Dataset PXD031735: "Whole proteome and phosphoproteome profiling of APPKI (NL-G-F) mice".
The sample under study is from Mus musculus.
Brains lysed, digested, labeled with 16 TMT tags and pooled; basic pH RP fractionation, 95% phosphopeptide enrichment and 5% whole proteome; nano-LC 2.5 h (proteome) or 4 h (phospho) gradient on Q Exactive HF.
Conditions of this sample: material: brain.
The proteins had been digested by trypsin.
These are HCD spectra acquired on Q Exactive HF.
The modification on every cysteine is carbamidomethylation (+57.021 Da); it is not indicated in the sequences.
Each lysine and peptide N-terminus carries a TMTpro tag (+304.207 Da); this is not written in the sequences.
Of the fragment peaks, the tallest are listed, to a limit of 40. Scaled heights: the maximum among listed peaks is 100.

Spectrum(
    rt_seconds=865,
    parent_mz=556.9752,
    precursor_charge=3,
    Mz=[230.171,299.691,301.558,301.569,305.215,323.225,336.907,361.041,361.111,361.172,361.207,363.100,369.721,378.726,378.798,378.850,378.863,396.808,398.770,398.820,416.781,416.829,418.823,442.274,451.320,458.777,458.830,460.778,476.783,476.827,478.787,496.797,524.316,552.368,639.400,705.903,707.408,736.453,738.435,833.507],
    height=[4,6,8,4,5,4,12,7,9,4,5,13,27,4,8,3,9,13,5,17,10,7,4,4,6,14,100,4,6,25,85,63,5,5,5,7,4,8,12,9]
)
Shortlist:
  HGVGT[Phospho]PKER | 98%
Chemical formula: C57[13C]14H120N17[15N]4O22P; Theoretical neutral mass: 1667.9006 Da; Bonds covered: 4 of 8; Precursor neutral mass: 1667.904 Da
Peak labels: b3^2+ 299.691 | whole tag 305.215 | b5-H3PO4^2+ 369.721 | b1 442.274 | y5-H3PO4^2+ 458.777 | precursor-H3PO4^3+ 524.316 | y3 736.453 | b5-H3PO4 738.435 | y4 833.507